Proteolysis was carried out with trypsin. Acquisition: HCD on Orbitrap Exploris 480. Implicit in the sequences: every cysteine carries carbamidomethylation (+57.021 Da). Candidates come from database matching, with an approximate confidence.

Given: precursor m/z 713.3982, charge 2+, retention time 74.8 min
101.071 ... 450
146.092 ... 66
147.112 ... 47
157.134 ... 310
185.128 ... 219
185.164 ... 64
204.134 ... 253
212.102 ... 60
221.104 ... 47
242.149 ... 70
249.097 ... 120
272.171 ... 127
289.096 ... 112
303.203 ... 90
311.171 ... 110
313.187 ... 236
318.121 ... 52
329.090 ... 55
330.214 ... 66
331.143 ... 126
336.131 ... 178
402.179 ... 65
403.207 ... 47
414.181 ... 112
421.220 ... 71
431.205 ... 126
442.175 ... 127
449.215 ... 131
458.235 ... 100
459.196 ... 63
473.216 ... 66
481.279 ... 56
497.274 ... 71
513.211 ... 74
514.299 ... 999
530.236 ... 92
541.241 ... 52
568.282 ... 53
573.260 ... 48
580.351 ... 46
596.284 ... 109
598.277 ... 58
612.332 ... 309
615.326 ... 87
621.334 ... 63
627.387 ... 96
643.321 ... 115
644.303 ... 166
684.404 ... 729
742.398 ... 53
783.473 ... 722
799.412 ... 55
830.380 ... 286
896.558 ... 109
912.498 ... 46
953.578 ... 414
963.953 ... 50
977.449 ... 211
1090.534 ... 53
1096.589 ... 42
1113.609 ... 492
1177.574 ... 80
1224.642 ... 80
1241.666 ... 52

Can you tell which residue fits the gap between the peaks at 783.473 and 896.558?
The difference is 113.085, which corresponds to leucine or isoleucine (L/I), residue mass 113.084.

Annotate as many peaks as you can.
y5 = 514.299 | y7 = 684.404 | y8 = 783.473 | y11 = 1113.609 | immonium Q = 101.071 | y10 = 953.578 | a2 = 157.134 | y2 = 204.134 | b3 = 313.187 | b2 = 185.128 | int(CGI) = 331.143 | b6 = 643.321 | int(QC) = 289.096 | int(PNV) = 311.171 | y9 = 896.558 | y6 = 627.387 | b5 = 530.236 | y3 = 303.203 | a6 = 615.326 | y12-17 = 1224.642 | b5-17 = 513.211 | y5-17 = 497.274 | int(LQ) = 242.149 | b4 = 473.216 | int(LQC) = 402.179 | y12(2+) = 621.334 | int(PN) = 212.102 | b8 = 799.412 | b7 = 742.398 | y12 = 1241.666 | y1 = 147.112 | b9 = 912.498 | y11-17 = 1096.589

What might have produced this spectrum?
ALQCGIVGLPNVGK
Probability: 99%